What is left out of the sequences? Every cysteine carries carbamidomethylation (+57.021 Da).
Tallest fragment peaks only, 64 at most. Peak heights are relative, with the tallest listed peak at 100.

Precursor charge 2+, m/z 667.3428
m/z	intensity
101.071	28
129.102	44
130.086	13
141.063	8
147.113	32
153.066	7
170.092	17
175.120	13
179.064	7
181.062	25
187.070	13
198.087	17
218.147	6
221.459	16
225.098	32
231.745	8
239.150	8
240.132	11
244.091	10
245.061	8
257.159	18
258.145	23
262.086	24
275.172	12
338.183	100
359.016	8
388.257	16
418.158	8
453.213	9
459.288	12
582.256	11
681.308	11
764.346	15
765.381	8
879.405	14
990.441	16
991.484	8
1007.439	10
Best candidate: ADQDKM[Oxidation]GIALQK
P(correct): 0.90
Other possibilities: -
PTMs: oxidation on M6
Molecular formula: C55H96N16O20S
Calculated monoisotopic mass: 1332.6708 Da
Precursor error: +0.2 ppm
Share of listed intensity explained: 33%
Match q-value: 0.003
Organism: Streptococcus pneumoniae
Interpreted peaks:
- 147.11: y1 +K
- 275.17: y2 +Q
- 388.26: y3 +L
- 459.29: y4 +A
- 187.07: b2 +AD
- 129.10: y1-H2O
- 130.09: y1-NH3
- 257.16: y2-H2O
- 258.15: y2-NH3
- 101.07: Imm-Q

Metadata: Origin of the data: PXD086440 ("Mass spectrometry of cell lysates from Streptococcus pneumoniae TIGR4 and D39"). Species listed for the study: Streptococcus pneumoniae TIGR4 and Streptococcus pneumoniae D39. The sample: strain: TIGR4; genotype: wild type; material: cell lysate; extract: size-exclusion fractions 4-5, >10 kDa, SDS-PAGE band. Proteins were proteolysed with trypsin. Source instrument: Q Exactive HF.